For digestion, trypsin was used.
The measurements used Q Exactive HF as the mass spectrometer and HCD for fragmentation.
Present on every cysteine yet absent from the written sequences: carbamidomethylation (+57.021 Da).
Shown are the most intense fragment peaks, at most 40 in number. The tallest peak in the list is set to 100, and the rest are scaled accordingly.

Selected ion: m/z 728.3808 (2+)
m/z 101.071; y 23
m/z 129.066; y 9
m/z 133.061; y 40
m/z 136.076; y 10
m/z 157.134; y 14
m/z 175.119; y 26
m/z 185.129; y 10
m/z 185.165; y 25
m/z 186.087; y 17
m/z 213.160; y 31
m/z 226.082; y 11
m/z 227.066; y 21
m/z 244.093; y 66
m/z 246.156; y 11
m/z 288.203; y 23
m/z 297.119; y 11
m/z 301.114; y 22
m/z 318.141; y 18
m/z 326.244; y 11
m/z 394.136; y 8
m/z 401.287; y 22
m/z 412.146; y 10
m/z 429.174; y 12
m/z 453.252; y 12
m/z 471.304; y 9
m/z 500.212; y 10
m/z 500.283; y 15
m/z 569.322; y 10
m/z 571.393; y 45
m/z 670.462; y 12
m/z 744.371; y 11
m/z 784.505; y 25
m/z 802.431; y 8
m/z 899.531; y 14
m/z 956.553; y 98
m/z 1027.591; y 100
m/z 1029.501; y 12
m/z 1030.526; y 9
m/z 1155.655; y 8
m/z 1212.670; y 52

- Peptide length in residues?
  14 residues long.

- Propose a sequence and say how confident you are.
  - DQGQAGDNVGLLLR | 99%

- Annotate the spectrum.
  101.071 is imm(Q); 129.066 is int(AG); 175.119 is y1; 186.087 is int(QG); 226.082 is b2-H2O; 227.066 is b2-NH3; 244.093 is b2; 288.203 is y2; 301.114 is b3; 401.287 is y3; 412.146 is b4-NH3; 429.174 is b4; 500.212 is b5; 569.322 is y11-H2O^2; 571.393 is y5; 670.462 is y6; 784.505 is y7; 899.531 is y8; 956.553 is y9; 1027.591 is y10; 1155.655 is y11; 1212.670 is y12

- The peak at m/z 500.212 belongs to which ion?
  m/z 500.212 is b5: the first 5 residues (DQGQA), charge 1+.

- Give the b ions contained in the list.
  b2, b3, b4 and b5.

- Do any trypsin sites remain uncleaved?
  Zero.

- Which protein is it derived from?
  Elongation factor Tu (tuf1, Q0K5Z9), residues 269 to 282.